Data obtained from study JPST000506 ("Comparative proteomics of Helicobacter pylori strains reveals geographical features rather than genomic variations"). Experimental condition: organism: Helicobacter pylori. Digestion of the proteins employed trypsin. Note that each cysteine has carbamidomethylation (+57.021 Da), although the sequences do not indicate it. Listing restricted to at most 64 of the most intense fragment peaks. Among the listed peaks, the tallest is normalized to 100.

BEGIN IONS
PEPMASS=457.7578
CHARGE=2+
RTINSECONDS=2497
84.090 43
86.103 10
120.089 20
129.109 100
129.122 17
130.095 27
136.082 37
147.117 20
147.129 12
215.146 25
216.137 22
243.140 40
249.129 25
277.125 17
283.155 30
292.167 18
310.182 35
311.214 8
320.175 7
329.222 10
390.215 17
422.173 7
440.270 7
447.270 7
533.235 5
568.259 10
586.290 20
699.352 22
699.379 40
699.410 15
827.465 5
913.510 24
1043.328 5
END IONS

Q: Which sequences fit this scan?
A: SKIEFYK (very strong)

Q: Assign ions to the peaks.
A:
- 147.117: y1
- 310.182: y2
- 586.290: y4
- 699.379: y5
- 827.465: y6
- 216.137: b2
- 329.222: b3
- 292.167: y2-H2O
- 311.214: b3-H2O

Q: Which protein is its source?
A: Small ribosomal subunit protein bS6 (rpsF, P56013, Helicobacter pylori), residues 21 to 27.

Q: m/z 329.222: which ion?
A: At m/z 329.222 the ion is b3, which denotes the first 3 residues (SKI), charge 1+.

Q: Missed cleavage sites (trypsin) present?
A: 1 found, after K2.

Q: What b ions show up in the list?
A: b2 and b3.